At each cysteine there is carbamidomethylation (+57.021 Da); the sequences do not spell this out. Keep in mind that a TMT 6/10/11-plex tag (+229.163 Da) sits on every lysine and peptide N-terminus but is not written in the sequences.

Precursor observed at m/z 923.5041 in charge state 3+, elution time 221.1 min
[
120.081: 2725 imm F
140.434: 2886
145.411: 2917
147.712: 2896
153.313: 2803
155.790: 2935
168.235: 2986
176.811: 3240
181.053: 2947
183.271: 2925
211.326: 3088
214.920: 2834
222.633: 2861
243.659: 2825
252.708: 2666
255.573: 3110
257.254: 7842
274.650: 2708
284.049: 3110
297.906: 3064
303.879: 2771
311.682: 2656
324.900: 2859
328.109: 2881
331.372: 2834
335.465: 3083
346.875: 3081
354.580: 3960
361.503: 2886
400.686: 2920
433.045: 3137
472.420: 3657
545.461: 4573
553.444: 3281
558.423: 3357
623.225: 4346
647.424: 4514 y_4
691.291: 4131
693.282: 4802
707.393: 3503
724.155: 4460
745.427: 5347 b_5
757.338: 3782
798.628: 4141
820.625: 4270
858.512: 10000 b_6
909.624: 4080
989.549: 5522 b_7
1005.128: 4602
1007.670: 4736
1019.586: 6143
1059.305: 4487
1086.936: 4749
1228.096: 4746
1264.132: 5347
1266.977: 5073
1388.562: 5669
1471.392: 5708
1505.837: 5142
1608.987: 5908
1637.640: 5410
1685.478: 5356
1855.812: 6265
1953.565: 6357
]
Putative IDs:
1) DVSTILMVGGFSESPIMQSAIK, 60%

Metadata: Derived from Mytilus galloprovincialis. Sample details: run type: fraction series; material: gills; mixed conditions: control, solvent control (acetone) and TDCPP 10 µg/L at 7 and 28 days; extract: high pH reversed-phase peptide fraction; fraction: fraction 7. Cleavage enzyme: trypsin. Measured on LTQ Orbitrap Elite.